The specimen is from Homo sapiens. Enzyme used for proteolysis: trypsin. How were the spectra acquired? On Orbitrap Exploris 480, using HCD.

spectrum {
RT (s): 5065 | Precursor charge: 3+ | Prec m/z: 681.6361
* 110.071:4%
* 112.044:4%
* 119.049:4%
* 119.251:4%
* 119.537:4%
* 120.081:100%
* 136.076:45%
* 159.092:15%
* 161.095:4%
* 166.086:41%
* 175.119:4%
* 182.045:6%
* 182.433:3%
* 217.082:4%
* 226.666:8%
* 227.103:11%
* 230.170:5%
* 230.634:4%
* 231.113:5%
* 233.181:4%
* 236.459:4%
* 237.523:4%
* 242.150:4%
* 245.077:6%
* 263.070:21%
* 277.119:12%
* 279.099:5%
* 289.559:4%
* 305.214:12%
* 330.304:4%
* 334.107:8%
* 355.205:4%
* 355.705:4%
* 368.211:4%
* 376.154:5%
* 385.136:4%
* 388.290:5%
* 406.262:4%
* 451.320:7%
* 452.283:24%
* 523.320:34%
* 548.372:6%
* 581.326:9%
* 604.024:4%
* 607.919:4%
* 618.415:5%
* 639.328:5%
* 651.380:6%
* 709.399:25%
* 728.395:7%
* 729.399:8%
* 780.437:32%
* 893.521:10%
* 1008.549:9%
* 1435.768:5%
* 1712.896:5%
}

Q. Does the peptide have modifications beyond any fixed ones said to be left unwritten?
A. Yes, the peptide bears a TMTpro tag on the N-terminus and oxidation on M7.

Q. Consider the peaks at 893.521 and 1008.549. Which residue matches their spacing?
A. Measured gap 115.028 versus residue mass 115.027: a match to aspartate (D).

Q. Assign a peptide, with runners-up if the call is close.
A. [+304.2071]-FAWAIDM[+15.9949]ADEDYEF
P(correct): 0.99

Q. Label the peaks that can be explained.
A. 120.081: immonium F, 136.076: immonium Y, 166.086: y1, 523.320: b2, 780.437: b4, 709.399: b3, 452.283: b1, 263.070: int(DM[+15.9949]), 159.092: immonium W, 277.119: y2-18, 305.214: tag ion, 893.521: b5, 1008.549: b6, 334.107: int(DM[+15.9949]A), 245.077: int(DE), 376.154: int(IDM[+15.9949]), 279.099: int(DY), 217.082: int(DE-28)

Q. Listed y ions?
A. y1.

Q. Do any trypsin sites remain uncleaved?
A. No site was missed.

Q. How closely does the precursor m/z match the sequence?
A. Using the theoretical m/z of 681.6386, one obtains an error of -3.7 ppm.

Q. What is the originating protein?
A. DNA topoisomerase 1 (TOP1, P11387), residues 752 to 765.